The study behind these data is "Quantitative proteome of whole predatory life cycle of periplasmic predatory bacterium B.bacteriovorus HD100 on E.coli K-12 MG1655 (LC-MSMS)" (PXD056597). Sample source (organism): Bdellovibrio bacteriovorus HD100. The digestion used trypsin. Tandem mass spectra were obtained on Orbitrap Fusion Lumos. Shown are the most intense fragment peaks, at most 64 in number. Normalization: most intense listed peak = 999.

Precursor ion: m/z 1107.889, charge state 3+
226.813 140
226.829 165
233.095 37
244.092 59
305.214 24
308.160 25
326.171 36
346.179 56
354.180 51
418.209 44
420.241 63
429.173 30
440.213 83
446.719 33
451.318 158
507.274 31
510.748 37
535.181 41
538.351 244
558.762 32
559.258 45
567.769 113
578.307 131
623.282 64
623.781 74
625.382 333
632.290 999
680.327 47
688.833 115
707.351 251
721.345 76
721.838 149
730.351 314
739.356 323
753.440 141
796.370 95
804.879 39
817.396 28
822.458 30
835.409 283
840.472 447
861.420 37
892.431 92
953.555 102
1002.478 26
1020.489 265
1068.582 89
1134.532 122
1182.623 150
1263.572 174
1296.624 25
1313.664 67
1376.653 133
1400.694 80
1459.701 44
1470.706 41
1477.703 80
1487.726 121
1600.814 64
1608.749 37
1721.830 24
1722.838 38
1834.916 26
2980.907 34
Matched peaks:
| m/z | ion |
|---|---|
| 451.318 | y1 |
| 538.351 | y2 |
| 625.382 | y3 |
| 753.440 | y4 |
| 840.472 | y5 |
| 953.555 | y6 |
| 1068.582 | y7 |
| 1182.623 | y8 |
| 1313.664 | y9 |
| 1400.694 | y10 |
| 1487.726 | y11 |
| 1600.814 | y12 |
| 420.241 | b1 |
| 507.274 | b2 |
| 578.307 | b3 |
| 707.351 | b4 |
| 835.409 | b5 |
| 892.431 | b6 |
| 1020.489 | b7 |
| 1134.532 | b8 |
| 1263.572 | b9 |
| 1376.653 | b10 |
| 1477.703 | b11 |
| 1608.749 | b12 |
| 1721.830 | b13 |
| 1834.916 | b14 |
| 822.458 | y5-H2O |
| 1470.706 | y11-NH3 |
| 817.396 | b5-H2O |
| 1002.478 | b7-H2O |
| 1459.701 | b11-H2O |
| 233.095 | internal TM |
| 244.092 | internal NE |
| 346.179 | internal ITM |
| 429.173 | internal GQNE |
| 305.214 | whole tag |
| 1722.838 | b13 isotope |
Top candidate: [TMTpro]-DSAEQGQNEITMLISSMNDISQSSK[TMTpro] (confidence 99%)
Mods: a TMTpro tag on the N-terminus and a TMTpro tag on K25; Chemical formula: C124[13C]14H231N33[15N]4O52S2; Intensity explained: 56%; Organism: Bdellovibrio bacteriovorus; Precursor neutral mass: 3320.645 Da; Residues the ladder does not order: none